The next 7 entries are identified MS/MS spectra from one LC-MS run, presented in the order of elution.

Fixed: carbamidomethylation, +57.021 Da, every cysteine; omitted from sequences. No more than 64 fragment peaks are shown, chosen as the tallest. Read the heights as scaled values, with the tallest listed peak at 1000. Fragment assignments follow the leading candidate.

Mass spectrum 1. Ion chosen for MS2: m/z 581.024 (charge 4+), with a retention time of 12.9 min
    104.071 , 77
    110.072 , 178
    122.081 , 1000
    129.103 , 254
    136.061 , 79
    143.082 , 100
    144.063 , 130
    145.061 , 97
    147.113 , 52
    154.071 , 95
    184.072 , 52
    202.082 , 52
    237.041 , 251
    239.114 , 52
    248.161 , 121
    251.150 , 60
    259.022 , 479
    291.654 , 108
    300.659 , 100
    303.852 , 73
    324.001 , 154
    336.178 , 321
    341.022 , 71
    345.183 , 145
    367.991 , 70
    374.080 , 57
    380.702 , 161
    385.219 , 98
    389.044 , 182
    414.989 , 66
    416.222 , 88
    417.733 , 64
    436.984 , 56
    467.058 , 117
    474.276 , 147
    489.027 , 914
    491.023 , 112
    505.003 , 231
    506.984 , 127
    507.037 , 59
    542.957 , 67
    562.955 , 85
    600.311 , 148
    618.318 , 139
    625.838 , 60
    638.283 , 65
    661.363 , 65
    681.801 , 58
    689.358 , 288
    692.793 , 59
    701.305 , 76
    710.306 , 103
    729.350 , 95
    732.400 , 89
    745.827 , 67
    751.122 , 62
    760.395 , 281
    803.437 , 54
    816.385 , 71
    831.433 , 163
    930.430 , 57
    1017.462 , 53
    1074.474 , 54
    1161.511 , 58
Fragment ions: 110.07 (imm(H)); 129.10 (y1-H2O); 147.11 (y1); 184.07 (GSG-H2O internal); 202.08 (GSG internal); 248.16 (y2); 300.66 (b6-H2O^2+); 336.18 (b7-H2O^2+); 345.18 (b3); 380.70 (b8^2+); 385.22 (y3); 416.22 (b4); 600.31 (b6-H2O); 618.32 (b6); 638.28 (y13^2+); 661.36 (a7); 681.80 (y14^2+); 689.36 (b7); 701.31 (y15-H2O^2+); 710.31 (y15^2+); 729.35 (y6); 732.40 (a8); 745.83 (y16^2+); 760.40 (b8); 803.44 (a9); 816.39 (y7); 831.43 (b9); 930.43 (y8); 1017.46 (y9); 1074.47 (y10); 1161.51 (y11)
Proposed peptide: RSTATTAAAAGSGGSGSNSSEQHTK
Reliability: very strong, 99%
Other candidates: none
PTMs: none; Calculated monoisotopic mass: 2320.0640 Da

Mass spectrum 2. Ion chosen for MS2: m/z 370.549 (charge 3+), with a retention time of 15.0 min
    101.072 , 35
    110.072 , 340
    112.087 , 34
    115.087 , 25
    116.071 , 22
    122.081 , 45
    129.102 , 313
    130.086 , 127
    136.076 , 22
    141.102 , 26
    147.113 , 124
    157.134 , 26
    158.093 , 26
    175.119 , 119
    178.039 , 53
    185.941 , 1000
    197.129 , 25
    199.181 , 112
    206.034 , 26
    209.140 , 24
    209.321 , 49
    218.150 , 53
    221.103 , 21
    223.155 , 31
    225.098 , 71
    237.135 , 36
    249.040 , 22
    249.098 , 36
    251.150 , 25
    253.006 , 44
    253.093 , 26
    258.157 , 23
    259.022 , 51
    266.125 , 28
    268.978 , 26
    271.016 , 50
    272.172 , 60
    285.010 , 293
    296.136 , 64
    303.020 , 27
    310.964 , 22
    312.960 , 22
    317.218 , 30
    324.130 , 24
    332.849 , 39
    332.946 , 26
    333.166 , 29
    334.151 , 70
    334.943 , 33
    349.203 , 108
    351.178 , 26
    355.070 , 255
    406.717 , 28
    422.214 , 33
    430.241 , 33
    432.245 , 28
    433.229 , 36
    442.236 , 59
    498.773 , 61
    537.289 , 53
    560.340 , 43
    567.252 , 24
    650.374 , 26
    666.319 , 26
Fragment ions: 110.07 (imm(H)); 129.10 (y1-H2O); 130.09 (y1-NH3); 147.11 (y1); 199.18 (a2); 218.15 (y2); 317.22 (y3); 324.13 (ADH internal); 349.20 (y6^2+); 406.72 (y7^2+); 432.25 (y4); 433.23 (y8-H2O^2+); 442.24 (y8^2+); 498.77 (y9^2+); 560.34 (y5)
Proposed peptide: IIADHKDVAK
Reliability: very strong, 99%
Other candidates: none
PTMs: none; Calculated monoisotopic mass: 1108.6241 Da

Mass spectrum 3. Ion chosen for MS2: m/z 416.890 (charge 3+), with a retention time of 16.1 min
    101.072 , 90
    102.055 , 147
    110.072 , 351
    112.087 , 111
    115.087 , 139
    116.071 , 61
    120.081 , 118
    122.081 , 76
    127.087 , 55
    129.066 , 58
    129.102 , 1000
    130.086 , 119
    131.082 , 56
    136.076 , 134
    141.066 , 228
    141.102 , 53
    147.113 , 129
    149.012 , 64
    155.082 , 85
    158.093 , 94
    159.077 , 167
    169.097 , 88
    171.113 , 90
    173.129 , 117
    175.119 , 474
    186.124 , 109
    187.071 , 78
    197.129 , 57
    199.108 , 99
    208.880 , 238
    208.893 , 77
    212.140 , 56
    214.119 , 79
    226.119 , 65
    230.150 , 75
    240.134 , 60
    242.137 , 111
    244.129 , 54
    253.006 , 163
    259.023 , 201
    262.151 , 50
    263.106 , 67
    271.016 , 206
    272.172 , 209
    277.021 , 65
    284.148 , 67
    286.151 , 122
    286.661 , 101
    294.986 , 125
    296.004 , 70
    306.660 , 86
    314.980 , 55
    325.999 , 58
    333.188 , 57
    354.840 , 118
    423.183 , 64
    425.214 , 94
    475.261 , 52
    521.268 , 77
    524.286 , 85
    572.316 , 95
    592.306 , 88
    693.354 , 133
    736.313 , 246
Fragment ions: 112.09 (imm(R-NH3)); 158.09 (y1-NH3); 175.12 (y1); 186.12 (a2); 214.12 (b2); 333.19 (y3); 521.27 (y5); 592.31 (y6); 693.35 (y7)
Proposed peptide: VNVDKTASTGTR
Reliability: strong, 90%
Other candidates: none
PTMs: none; Calculated monoisotopic mass: 1247.6470 Da

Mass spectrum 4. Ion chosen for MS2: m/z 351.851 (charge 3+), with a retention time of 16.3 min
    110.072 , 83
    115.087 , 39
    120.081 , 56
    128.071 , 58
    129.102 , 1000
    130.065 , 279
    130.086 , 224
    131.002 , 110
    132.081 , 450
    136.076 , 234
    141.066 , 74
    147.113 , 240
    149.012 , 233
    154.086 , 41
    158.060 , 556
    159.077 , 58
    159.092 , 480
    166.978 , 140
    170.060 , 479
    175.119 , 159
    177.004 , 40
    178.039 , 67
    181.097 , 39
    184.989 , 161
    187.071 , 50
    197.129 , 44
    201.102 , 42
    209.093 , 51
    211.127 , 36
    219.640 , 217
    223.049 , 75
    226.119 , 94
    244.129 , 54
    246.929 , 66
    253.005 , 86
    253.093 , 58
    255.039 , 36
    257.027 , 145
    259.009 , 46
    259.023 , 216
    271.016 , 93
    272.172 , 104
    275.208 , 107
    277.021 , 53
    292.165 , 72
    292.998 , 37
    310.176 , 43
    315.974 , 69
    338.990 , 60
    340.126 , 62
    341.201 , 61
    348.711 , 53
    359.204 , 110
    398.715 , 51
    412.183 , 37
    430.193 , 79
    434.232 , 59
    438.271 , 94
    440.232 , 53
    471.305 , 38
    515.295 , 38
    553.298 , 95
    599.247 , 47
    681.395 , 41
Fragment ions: 129.10 (y1-H2O); 130.09 (y1-NH3); 136.08 (imm(Y)); 147.11 (y1); 159.09 (imm(W)); 211.13 (y3-NH3^2+); 219.64 (y3^2+); 275.21 (y2); 341.20 (y5^2+); 398.72 (y6^2+); 430.19 (ADKD internal); 434.23 (y7^2+); 438.27 (y3); 553.30 (y4); 599.25 (b5-NH3); 681.40 (y5)
Proposed peptide: WADKDYKK
Reliability: very strong, 99%
Other candidates: none
PTMs: none; Calculated monoisotopic mass: 1052.5291 Da

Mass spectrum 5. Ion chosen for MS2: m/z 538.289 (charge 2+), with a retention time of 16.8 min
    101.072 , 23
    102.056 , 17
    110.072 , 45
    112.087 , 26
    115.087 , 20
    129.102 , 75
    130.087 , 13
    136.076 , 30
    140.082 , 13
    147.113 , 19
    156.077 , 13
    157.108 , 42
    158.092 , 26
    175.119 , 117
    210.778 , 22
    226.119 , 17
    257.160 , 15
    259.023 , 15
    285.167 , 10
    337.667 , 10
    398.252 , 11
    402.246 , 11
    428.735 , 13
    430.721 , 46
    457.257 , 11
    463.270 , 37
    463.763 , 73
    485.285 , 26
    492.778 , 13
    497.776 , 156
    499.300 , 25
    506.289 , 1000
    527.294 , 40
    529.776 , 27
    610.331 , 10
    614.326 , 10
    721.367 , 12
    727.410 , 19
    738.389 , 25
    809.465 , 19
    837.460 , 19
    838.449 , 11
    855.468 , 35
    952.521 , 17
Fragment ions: 101.07 (imm(Q)); 102.06 (imm(E)); 112.09 (imm(R-NH3)); 157.11 (y1-H2O); 158.09 (y1-NH3); 175.12 (y1); 257.16 (y2-NH3); 285.17 (b2); 337.67 (b5^2+); 398.25 (b3); 402.25 (y3); 485.29 (y4-CH4SO); 499.30 (a4); 506.29 (prec-CH4SO^2+); 527.29 (b4); 529.78 (prec-NH3^2+); 610.33 (b5-CH4SO); 614.33 (y5-CH4SO); 727.41 (y6-CH4SO); 738.39 (b6-CH4SO); 837.46 (b7-CH4SO); 855.47 (y7-CH4SO)
Proposed peptide: RQLEM[Oxidation]QVR
Reliability: strong, 90%
Other candidates: none
PTMs: oxidation on M5; Calculated monoisotopic mass: 1074.5604 Da

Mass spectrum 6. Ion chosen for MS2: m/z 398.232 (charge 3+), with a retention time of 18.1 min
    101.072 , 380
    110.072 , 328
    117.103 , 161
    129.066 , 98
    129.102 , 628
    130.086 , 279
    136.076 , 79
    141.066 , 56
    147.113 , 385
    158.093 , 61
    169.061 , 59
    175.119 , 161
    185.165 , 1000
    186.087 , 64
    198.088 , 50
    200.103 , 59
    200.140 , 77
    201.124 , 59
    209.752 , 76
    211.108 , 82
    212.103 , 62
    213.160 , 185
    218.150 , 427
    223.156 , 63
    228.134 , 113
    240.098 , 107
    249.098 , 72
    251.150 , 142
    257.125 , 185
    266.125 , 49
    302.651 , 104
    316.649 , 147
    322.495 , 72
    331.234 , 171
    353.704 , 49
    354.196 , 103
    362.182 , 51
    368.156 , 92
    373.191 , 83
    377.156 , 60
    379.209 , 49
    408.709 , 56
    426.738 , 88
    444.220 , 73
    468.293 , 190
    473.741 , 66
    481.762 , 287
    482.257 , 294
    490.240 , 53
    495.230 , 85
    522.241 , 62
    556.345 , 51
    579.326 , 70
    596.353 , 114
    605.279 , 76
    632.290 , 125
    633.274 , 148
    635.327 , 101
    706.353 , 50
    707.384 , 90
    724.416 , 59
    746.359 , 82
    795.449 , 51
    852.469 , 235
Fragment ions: 101.07 (imm(Q)); 110.07 (imm(H)); 129.07 (GA internal); 129.10 (y1-H2O); 130.09 (y1-NH3); 147.11 (y1); 158.09 (QG-CO internal); 185.17 (a2); 186.09 (QG internal); 200.10 (AQ internal); 200.14 (y2-H2O); 201.12 (y2-NH3); 213.16 (b2); 218.15 (y2); 223.16 (HL-CO internal); 228.13 (VQ internal); 251.15 (HL internal); 257.13 (QQ internal); 266.13 (QH internal); 331.23 (y3); 354.20 (y6-NH3^2+); 379.21 (QHL internal); 426.74 (y8^2+); 468.29 (y4); 482.26 (y9-NH3^2+); 579.33 (b6-H2O); 596.35 (y5); 707.38 (b7-H2O); 724.42 (y6); 795.45 (y7); 852.47 (y8)
Proposed peptide: IVQGAQQHLAK
Reliability: very strong, 99%
Other candidates: none
PTMs: none; Calculated monoisotopic mass: 1191.6724 Da

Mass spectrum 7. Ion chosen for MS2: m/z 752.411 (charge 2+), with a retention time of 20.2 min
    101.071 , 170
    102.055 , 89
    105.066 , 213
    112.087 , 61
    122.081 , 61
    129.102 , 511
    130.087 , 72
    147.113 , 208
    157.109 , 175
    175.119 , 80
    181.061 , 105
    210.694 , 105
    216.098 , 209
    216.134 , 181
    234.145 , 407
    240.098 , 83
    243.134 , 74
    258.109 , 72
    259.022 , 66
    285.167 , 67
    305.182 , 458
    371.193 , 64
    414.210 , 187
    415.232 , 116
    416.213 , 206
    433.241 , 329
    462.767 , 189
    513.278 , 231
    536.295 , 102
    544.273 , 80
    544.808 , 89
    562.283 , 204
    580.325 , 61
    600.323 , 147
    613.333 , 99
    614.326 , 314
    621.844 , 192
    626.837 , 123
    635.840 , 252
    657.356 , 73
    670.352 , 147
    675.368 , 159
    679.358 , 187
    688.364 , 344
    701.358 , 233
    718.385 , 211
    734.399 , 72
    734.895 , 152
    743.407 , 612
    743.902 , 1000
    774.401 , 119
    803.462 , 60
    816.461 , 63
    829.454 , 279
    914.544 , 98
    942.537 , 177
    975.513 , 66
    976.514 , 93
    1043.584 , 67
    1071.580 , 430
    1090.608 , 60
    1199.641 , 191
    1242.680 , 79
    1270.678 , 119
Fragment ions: 101.07 (imm(Q)); 102.06 (imm(E)); 112.09 (imm(R-NH3)); 129.10 (y1-H2O); 130.09 (y1-NH3); 147.11 (y1); 216.13 (y2-H2O); 234.15 (y2); 240.10 (QE-H2O internal); 243.13 (LE internal); 258.11 (QE internal); 285.17 (b2); 305.18 (y3); 371.19 (LEQ internal); 414.21 (b3); 415.23 (b7^2+); 416.21 (y4-NH3); 433.24 (y4); 462.77 (b8-H2O^2+); 513.28 (b4); 536.30 (b9^2+); 544.27 (y5-H2O); 562.28 (y5); 600.32 (b10^2+); 614.33 (b5); 626.84 (b11-H2O^2+); 635.84 (b11^2+); 657.36 (y6-H2O); 670.35 (b12-H2O^2+); 675.37 (y6); 679.36 (b12^2+); 701.36 (b6); 743.41 (prec-H2O^2+); 743.90 (prec-NH3^2+); 803.46 (y7); 829.45 (b7); 914.54 (a8); 942.54 (b8); 1043.58 (a9); 1071.58 (b9); 1090.61 (y10); 1199.64 (b10); 1242.68 (a11); 1270.68 (b11)
Proposed peptide: RQEVTSKLEQASK
Reliability: very strong, 99%
Other candidates: none
PTMs: none; Calculated monoisotopic mass: 1502.8053 Da

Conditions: The origin of the sample is Macrostomum lignano. Conditions of this sample: strain: DV1. Peptides were generated by digestion with trypsin. Fragmentation was carried out by HCD, with Q Exactive as the instrument.